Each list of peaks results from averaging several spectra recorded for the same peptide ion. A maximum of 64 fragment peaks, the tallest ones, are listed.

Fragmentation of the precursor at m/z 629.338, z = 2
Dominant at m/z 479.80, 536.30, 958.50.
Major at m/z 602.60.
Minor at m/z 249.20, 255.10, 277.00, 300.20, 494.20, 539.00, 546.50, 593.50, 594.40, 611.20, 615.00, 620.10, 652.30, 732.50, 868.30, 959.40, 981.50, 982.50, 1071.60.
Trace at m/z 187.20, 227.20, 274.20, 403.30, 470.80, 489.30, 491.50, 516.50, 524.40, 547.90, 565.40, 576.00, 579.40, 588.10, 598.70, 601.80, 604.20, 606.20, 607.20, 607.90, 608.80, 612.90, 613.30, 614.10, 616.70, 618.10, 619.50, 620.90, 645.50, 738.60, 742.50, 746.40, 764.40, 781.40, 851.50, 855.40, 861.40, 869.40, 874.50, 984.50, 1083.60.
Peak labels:
| m/z | ion |
|---|---|
| 274.20 | y2 |
| 403.30 | y3 |
| 516.50 | y4 |
| 645.50 | y5 |
| 732.50 | y6 |
| 861.40 | y7 |
| 958.50 | y8 |
| 479.80 | y8 2+ |
| 1071.60 | y9 |
| 536.30 | y9 2+ |
| 187.20 | b2 |
| 300.20 | b3 |
| 613.30 | b6 |
| 742.50 | b7 |
| 855.40 | b8 |
| 984.50 | b9 |
| 1083.60 | b10 |
| 620.10 | p-H2O 2+ |
| 959.40 | y8 M+1 |
Top candidate: SVLPESELEVR (high, 99%)
Theoretical neutral mass: 1256.6612 Da | Cleavages seen: 9 of 10 | Taxon: Schizosaccharomyces pombe

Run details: The sample analysed here came from Schizosaccharomyces pombe. Fragment ions were generated by CID. The fragment scans are low resolution (about ±0.5 m/z).